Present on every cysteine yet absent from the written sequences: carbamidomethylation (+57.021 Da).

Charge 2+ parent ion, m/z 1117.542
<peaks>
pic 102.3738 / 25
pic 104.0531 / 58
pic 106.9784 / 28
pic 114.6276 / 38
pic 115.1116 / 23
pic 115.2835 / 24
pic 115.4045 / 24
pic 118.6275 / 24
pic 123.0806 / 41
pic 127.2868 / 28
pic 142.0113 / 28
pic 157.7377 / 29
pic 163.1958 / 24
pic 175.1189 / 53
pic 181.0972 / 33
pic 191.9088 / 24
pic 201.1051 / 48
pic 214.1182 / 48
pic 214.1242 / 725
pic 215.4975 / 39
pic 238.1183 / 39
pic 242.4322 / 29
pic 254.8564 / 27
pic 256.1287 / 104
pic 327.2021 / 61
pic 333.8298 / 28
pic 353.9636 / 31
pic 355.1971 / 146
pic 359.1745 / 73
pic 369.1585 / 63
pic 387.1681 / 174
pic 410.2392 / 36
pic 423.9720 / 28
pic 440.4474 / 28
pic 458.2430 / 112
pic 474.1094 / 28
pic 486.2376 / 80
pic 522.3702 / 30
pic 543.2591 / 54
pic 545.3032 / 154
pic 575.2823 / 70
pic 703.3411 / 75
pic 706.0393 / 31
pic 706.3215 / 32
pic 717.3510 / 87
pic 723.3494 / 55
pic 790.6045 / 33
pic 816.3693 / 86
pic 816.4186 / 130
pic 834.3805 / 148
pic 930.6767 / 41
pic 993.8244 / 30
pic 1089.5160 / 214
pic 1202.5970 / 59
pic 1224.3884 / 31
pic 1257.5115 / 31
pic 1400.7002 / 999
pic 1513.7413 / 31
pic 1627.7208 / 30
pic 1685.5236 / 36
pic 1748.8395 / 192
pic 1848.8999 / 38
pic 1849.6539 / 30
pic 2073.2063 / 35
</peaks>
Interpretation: MPSAVGYQPTLGTDVGDLQER
Confidence: 0.99
Elemental formula: C95H152N26O34S; Monoisotopic mass: 2233.0685 Da; Explained intensity: 61%; Backbone bonds with an ion: 11 of 20; Protein's organism: Synechocystis sp.; Observed mass: 2233.069 Da
Fragment ions:
104.0531  Imm-M
175.1189  y1+
201.1051  a2+
238.1183  internal PSA-H2O
256.1287  internal PSA
355.1971  internal PSAV
359.1745  a4+
369.1585  b4-H2O+
387.1681  b4+
458.2430  a5+
486.2376  b5+
543.2591  b6+
545.3032  y4+
575.2823  internal PSAVGY
706.3215  b7+
717.3510  y6+
816.3693  b8-H2O+
816.4186  y7+
834.3805  b8+
1089.5160  y10+
1202.5970  b12+
1400.7002  y13+
1748.8395  y16+

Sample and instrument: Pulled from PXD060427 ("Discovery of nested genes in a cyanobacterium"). Species: Synechocystis sp. PCC 6803. The sample: strain: PCC 6803; material: cells; genotype: wild type with plasmid pVZ322S expressing Slr1079-3xFLAG; treatment: bait: Slr1079-3xFLAG; time: 24 h after rhamnose induction; medium: CD medium (high-density cultivation); extract: anti-FLAG co-immunoprecipitation eluate. For digestion, trypsin was used. The measurements were made on Q Exactive HF. Peaks come from MaxQuant's processed lists, in which most multiply charged fragments are given as 1+.